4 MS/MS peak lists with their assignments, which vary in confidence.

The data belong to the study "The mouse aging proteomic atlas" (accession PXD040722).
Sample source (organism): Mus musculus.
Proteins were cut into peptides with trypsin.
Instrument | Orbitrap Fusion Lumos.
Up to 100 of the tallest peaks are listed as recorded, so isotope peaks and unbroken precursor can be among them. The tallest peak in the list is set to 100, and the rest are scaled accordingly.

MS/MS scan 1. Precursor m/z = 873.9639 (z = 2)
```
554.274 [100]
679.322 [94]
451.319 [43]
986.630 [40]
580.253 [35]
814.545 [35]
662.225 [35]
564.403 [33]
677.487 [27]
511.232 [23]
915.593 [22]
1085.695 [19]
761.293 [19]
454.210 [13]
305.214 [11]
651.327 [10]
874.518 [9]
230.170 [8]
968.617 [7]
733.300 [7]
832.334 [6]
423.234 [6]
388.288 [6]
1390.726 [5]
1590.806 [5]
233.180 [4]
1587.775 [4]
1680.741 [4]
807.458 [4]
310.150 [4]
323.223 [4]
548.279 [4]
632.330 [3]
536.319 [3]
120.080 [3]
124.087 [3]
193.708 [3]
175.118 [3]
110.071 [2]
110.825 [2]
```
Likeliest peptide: [+304.2071]-C[+45.9877]GC[+47.9847]VATHLLK[+304.2071]
Confidence: uncertain
Fragment assignments:
110.071: immonium H
305.214: whole tag
310.150: internal ATH
423.234: internal ATHL
451.319: y1
454.210: b1
511.232: b2
564.403: y2
662.225: b3
677.487: y3
733.300: a4
761.293: b4
814.545: y4
832.334: b5
915.593: y5
968.617: y6-H2O
986.630: y6
1085.695: y7

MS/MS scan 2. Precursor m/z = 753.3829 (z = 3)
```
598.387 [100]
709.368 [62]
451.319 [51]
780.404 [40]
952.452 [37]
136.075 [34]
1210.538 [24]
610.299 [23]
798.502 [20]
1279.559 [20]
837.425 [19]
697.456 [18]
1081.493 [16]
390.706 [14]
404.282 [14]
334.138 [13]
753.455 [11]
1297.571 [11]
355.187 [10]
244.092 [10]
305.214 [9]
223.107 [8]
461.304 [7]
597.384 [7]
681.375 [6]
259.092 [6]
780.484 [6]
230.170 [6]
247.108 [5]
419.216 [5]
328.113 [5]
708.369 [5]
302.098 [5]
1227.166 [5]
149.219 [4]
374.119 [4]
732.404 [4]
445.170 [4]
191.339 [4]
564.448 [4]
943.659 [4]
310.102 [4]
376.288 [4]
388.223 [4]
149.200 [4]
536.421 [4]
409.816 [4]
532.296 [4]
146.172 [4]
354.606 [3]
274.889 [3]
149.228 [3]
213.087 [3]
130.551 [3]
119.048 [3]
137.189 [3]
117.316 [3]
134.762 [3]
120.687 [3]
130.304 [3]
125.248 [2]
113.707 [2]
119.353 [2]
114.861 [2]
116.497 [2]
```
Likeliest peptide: [+304.2071]-VGC[+45.9877]VAGDEESYTVFK[+304.2071]
Confidence: probable
Protein match: Creatine kinase M-type (Ckm, P07310)
Location: 72-86
Fragment assignments:
136.075: immonium Y
244.092: internal AGD
259.092: internal EE
302.098: internal GDE
305.214: whole tag
374.119: internal DEE
376.288: a1
404.282: b1
451.319: y1
461.304: b2
598.387: y2
610.299: b3
681.375: a4
697.456: y3
709.368: b4
780.404: b5
780.484: y4-H2O
798.502: y4
837.425: b6
952.452: b7
1081.493: b8
1210.538: b9
1279.559: b10-H2O
1297.571: b10

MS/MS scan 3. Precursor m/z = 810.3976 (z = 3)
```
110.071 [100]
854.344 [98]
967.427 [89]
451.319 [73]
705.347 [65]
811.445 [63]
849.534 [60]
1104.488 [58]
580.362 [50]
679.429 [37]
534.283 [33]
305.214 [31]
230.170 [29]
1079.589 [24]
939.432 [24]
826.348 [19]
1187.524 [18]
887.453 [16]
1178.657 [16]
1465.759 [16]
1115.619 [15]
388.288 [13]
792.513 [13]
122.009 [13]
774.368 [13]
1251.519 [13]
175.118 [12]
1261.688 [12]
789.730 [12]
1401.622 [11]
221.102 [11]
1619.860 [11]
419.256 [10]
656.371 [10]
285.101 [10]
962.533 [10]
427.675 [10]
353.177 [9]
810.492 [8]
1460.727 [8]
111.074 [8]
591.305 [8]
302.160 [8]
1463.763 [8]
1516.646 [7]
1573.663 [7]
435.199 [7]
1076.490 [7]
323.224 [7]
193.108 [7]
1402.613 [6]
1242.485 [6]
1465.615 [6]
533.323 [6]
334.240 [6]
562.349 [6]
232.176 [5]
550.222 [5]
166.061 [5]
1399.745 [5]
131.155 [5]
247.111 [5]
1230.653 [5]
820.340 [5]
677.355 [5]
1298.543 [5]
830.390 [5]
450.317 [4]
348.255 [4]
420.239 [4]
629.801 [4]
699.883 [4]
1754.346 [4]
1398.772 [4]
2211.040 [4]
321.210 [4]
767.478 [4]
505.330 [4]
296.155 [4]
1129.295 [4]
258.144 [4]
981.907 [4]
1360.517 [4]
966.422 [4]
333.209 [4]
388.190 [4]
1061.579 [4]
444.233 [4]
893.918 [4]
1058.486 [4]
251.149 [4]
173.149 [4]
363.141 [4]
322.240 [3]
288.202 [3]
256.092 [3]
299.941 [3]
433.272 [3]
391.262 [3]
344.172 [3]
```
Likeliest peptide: [+304.2071]-NDGNC[+45.9877]IHM[+15.9949]VDN[+0.9840]GIVEK[+304.2071]
Confidence: probable
Fragment assignments:
110.071: immonium H
111.074: immonium H iso1
247.111: internal M[+15.9949]V
251.149: internal IH
285.101: internal HM[+15.9949]
305.214: whole tag
391.262: a1
419.256: b1
451.319: y1
534.283: b2
562.349: y2-H2O
580.362: y2
591.305: b3
677.355: a4
679.429: y3
705.347: b4
792.513: y4
826.348: a5
849.534: y5
854.344: b5
939.432: a6
967.427: b6
1061.579: y7-H2O
1076.490: a7
1079.589: y7
1104.488: b7
1178.657: y8
1187.524: b8-CH4SO
1251.519: b8
1261.688: y9-CH4SO
1401.622: b10-CH4SO
1465.615: b10
1516.646: b11-CH4SO
1573.663: b12-CH4SO

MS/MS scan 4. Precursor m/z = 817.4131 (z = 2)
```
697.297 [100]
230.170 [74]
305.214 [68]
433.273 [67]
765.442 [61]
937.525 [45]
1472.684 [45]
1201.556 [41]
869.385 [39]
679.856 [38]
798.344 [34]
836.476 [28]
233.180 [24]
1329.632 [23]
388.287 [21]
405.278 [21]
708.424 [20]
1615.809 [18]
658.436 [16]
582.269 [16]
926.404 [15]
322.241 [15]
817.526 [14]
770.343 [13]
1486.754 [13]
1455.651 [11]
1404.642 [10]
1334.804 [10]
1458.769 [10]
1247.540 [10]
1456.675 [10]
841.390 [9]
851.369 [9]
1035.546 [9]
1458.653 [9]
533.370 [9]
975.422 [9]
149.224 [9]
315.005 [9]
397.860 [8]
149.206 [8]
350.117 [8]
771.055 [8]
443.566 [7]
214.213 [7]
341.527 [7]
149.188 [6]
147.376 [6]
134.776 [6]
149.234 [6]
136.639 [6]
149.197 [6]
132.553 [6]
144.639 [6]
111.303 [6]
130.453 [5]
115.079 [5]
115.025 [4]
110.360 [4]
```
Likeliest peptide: [+304.2071]-QC[+45.9877]DTAGK[+304.2071]QE
Confidence: probable
Protein match: Tether containing UBX domain for GLUT4 (Aspscr1, Q8VBT9)
Location: 174-182
Fragment assignments:
305.214: whole tag
405.278: a1
433.273: b1
582.269: b2
679.856: b7++
697.297: b3
708.424: y3
765.442: y4
798.344: b4
836.476: y5
841.390: a5
851.369: b5-H2O
869.385: b5
926.404: b6
937.525: y6
1201.556: y8
1458.769: a8
1486.754: b8